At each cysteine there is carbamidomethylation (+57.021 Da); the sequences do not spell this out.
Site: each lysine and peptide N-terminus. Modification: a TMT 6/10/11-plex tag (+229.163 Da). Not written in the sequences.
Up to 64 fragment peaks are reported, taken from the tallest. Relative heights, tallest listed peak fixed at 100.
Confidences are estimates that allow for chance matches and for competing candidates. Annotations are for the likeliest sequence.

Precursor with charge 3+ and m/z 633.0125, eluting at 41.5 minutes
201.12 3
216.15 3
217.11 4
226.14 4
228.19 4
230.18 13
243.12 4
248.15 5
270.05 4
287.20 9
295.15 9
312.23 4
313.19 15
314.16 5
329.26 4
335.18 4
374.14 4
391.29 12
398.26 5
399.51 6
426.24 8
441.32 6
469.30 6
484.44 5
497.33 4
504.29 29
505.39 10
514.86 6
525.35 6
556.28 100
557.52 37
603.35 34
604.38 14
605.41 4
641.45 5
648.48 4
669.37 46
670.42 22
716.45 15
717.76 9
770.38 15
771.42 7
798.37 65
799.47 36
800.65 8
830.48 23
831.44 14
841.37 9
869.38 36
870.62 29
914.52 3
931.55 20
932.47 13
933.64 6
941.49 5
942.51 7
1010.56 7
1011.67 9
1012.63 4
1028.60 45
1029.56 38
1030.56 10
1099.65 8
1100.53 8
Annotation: b4 (556.28), b6 (798.37), b5 (669.37), y9 (1028.60), y9 isotope (1029.56), b7 (869.38), b6 isotope (799.47), y5 (603.35), y4 (504.29), y7 (830.48), b5 isotope (670.42), y8 (931.55), y6 (716.45), a6 (770.38), y5 isotope (604.38), y7 isotope (831.44), y8 isotope (932.47), y3 (391.29), y4 isotope (505.39), b1 (287.20), a7 (841.37), y10 (1099.65), y9-H2O (1010.56), b3 (441.32), b9-H2O^2+ (525.35), y9^2+ (514.86), y3-NH3 (374.14), y8-NH3 (914.52)
Possible peptides:
#1 GPGDLEAPTNLVISER 0.99
Modified residues: only the fixed ones | Theoretical neutral mass: 1896.0155 Da | Mass error: +0.1 ppm | Share of listed intensity explained: 71% | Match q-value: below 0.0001 | Neutral mass: 1896.016 Da | Stretches of unproven order: P2-G3, S14-R16

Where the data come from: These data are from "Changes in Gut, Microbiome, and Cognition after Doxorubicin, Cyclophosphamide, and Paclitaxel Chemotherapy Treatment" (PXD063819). This sample is of Mus musculus origin. The digest was prepared with trypsin. Data acquired on Orbitrap Eclipse. Low-resolution MS/MS; allow 0.5 m/z on fragment masses.